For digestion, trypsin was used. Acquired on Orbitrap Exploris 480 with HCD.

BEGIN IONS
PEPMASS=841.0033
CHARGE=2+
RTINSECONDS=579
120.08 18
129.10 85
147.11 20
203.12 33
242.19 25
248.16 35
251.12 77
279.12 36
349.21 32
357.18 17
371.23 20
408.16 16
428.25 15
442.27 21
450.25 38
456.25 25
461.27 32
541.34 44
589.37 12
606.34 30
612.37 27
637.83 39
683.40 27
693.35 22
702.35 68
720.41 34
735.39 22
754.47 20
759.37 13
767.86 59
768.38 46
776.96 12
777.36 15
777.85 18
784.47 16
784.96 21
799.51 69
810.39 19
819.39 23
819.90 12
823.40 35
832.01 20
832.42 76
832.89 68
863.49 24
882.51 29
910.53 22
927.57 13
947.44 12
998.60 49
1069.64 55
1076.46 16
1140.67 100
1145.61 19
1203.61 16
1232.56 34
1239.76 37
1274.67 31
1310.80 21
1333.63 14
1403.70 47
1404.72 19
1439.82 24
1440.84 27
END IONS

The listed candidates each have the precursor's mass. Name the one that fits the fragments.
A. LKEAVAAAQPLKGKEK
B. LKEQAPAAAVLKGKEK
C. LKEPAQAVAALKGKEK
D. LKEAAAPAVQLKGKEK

Candidate A: LKEAVAAAQPLKGKEK. Matched b and y fragment ions: 20 for A, 9 for B, 9 for C and 11 for D.

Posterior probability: 0.99
Explained peaks: y1 = 147.11, y4 = 461.27, y5 = 589.37, y7 = 799.51, y8 = 927.57, y9 = 998.60, y10 = 1069.64, y11 = 1140.67, y12 = 1239.76, y13 = 1310.80, y14 = 1439.82, y14^2 = 720.41, y15^2 = 784.47, b2 = 242.19, b3 = 371.23, b4 = 442.27, b5 = 541.34, b6 = 612.37, b7 = 683.40, b9 = 882.51, y1-H2O = 129.10, y8-NH3 = 910.53, p-H2O^2 = 832.01, int. KEAV = 428.25